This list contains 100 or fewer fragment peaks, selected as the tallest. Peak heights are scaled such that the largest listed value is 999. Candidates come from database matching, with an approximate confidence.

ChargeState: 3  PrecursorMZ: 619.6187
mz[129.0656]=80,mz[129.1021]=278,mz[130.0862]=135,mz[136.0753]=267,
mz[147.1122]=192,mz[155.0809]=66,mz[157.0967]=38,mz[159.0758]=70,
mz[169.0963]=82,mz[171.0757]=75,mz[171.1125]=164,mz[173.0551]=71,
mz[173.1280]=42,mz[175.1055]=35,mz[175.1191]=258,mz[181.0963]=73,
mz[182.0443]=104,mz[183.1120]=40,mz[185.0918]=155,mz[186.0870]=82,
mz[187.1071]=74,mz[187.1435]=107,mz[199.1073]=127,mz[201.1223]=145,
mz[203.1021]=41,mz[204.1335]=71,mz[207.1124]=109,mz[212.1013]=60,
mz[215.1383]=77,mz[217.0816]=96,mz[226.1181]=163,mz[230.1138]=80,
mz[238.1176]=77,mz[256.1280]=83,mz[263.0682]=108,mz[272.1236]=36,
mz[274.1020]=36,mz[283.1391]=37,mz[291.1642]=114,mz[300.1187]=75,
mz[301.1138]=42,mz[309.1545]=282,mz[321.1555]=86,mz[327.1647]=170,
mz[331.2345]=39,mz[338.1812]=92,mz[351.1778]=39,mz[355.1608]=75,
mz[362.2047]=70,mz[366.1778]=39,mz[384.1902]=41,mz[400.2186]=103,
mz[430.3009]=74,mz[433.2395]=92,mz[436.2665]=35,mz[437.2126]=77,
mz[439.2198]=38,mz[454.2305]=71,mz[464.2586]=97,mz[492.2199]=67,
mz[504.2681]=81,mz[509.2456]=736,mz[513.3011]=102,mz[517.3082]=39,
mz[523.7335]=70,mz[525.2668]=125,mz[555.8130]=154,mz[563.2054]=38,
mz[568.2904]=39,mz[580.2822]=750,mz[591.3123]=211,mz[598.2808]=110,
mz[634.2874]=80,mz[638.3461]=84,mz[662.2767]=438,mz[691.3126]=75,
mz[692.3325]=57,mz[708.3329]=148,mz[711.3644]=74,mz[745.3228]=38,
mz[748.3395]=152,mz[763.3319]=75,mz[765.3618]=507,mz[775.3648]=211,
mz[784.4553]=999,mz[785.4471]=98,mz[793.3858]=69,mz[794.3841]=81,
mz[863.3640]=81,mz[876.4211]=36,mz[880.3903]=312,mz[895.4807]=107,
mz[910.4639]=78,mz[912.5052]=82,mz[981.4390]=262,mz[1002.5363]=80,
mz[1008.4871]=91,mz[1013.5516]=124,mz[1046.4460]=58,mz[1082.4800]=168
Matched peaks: {"Y immonium": 136.0753, "y1": 175.1191, "b2": 263.0682, "internal-GDV": 272.1236, "internal-TDG": 274.1020, "internal-DGQ": 301.1138, "y2-NH3": 321.1555, "b3-CH4SO": 327.1647, "y2": 338.1812, "internal-KGDV": 400.2186, "y4-NH3": 492.2199, "y4": 509.2456, "b5": 563.2054, "y5": 580.2822, "y11 2+": 598.2808, "a6": 634.2874, "b6": 662.2767, "y6-NH3": 691.3126, "y6": 708.3329, "b7-CH4SO": 711.3644, "y7-NH3": 748.3395, "y7": 765.3618, "b7": 775.3648, "y8-NH3": 863.3640, "b8": 876.4211, "y8": 880.3903, "y9": 981.4390, "y10": 1082.4800}
Top candidate: DM[+15.9949]KGDVITTDGQAGNYR
Probability: 0.99
Calculated monoisotopic mass: 1855.8370 Da; Mass error: -1.5 ppm; Share of listed intensity explained: 43%; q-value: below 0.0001

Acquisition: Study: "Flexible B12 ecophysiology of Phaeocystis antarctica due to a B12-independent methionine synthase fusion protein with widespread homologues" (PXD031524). Origin (species): Phaeocystis antarctica. For digestion, trypsin was used. MS/MS acquired on Q Exactive.